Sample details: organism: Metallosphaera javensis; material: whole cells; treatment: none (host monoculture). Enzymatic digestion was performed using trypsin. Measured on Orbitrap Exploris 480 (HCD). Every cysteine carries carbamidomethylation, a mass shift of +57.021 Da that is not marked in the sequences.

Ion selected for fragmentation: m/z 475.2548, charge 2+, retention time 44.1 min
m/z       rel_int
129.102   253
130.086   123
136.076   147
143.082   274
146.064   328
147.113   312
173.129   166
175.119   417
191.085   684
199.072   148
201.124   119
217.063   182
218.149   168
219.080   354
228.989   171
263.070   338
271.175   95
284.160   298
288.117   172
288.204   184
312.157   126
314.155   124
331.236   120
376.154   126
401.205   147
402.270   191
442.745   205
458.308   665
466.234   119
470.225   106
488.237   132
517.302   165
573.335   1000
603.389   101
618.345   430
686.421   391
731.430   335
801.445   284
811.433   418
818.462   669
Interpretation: MSLTDALAK (confidence 0.99)
Mods: none
Formula: C40H72N10O14S
Precursor mass error: +0.0 ppm
Matched intensity: 40%
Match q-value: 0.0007
Order not fixed by the main ion series: none
Assigned peaks: 129.102 = y1-H2O | 130.086 = y1-NH3 | 147.113 = y1 | 191.085 = a2 | 201.124 = y2-NH3 | 218.149 = y2 | 219.080 = b2 | 288.117 = int TDA | 314.155 = b3-H2O | 331.236 = y3 | 401.205 = int LTDA | 402.270 = y4 | 517.302 = y5 | 618.345 = y6 | 731.430 = y7 | 818.462 = y8